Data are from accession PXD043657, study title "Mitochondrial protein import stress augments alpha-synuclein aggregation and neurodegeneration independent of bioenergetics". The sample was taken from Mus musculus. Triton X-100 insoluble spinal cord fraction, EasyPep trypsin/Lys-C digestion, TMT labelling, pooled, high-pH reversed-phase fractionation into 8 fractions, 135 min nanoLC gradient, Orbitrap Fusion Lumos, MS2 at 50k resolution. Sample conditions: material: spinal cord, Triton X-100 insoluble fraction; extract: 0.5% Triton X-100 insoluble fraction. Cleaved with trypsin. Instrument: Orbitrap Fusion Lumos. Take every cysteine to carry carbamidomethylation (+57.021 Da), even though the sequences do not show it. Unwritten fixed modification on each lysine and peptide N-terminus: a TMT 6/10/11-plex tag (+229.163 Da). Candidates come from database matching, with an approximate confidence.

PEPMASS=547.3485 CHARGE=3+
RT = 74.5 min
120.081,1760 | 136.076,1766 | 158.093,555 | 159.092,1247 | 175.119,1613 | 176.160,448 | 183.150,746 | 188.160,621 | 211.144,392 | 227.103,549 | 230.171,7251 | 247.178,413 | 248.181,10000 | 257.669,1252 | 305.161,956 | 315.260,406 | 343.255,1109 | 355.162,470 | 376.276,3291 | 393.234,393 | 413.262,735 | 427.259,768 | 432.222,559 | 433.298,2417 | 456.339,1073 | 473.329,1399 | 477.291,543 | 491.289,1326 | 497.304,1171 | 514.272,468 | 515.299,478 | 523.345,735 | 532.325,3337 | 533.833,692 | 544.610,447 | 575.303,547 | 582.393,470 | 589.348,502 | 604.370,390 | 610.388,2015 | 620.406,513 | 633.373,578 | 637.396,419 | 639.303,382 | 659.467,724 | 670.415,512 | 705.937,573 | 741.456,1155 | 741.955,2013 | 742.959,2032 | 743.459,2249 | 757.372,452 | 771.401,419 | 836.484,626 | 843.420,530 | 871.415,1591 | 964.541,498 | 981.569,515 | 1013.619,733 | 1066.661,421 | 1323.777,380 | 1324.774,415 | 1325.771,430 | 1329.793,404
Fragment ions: 376.276 = y1 +K | 433.298 = y2 +G | 659.467 = y4 +IL | 1013.619 = y7 +PEQ | 670.415 = y10(2+) +GRI | 257.669 = b3(2+) +AGR | 427.259 = b6(2+) +IPE | 981.569 = b7 +Q | 491.289 = b7(2+) | 604.370 = b9(2+) +IL | 497.304 = b3-17 | 610.388 = b4-17 | 836.484 = b6-17 | 964.541 = b7-17 | 355.162 = int(PEQ) | 230.171 = whole tag
Possible identities:
- AGRIPEQILGK (0.99)
Modified residues: only the fixed ones
Elemental formula: C68[13C]8H132N18[15N]2O19
Monoisotopic mass: 1639.0187 Da
Mass error: +3.0 ppm
Backbone bonds with an ion: 7 of 10
Source protein: Dual specificity mitogen-activated protein kinase kinase 1 (Map2k1, P31938)
Organism: Mus musculus
Observed mass: 1639.024 Da